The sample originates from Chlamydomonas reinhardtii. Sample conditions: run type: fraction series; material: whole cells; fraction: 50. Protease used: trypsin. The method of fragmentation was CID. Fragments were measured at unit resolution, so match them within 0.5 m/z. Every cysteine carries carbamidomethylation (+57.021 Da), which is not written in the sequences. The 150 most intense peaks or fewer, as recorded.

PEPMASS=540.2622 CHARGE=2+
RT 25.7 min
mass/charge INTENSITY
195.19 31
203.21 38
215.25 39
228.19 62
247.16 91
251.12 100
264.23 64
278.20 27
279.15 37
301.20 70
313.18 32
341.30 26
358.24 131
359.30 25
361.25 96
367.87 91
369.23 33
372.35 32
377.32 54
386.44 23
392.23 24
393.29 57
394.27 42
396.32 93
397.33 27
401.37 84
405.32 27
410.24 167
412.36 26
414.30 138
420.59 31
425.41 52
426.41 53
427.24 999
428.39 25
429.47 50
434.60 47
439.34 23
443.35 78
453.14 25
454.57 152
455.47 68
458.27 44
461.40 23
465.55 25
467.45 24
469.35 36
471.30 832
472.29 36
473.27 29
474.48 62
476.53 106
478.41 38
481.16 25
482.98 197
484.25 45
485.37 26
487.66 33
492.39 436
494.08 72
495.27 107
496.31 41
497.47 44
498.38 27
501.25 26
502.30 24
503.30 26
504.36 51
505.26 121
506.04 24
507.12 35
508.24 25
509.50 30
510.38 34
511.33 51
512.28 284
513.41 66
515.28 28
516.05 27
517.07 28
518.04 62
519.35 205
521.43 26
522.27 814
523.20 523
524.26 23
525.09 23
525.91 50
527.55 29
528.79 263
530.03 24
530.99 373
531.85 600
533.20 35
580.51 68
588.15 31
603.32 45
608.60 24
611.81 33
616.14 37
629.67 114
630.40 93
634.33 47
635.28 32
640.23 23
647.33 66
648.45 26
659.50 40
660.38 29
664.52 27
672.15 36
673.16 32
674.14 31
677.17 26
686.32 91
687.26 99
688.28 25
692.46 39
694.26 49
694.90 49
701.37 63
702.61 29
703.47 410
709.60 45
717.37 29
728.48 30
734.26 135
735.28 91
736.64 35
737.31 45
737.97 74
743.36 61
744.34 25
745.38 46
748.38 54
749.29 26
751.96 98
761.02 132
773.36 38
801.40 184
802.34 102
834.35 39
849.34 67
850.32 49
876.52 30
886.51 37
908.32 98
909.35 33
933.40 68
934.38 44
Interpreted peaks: 393.29 is y3+ +FVK; 492.39 is y4+ +V; 629.67 is y5+ +H; 686.32 is y6+ +G; 801.40 is y7+ +D; 401.37 is y7++; 482.98 is y8++ +Y; 279.15 is b2+ +DY; 687.26 is b6+; 834.35 is b7+ +F; 933.40 is b8+ +V; 251.12 is a2+; 530.99 is prec-H2O++; 688.28 is b6+ isotope; 802.34 is y7+ isotope; 934.38 is b8+ isotope
Sequence: DYDGHVFVK
Assignment confidence: confident, 99%
Monoisotopic mass: 1078.5084 Da
Intensity explained: 16%
Bond coverage: 8 of 8
Neutral mass: 1078.510 Da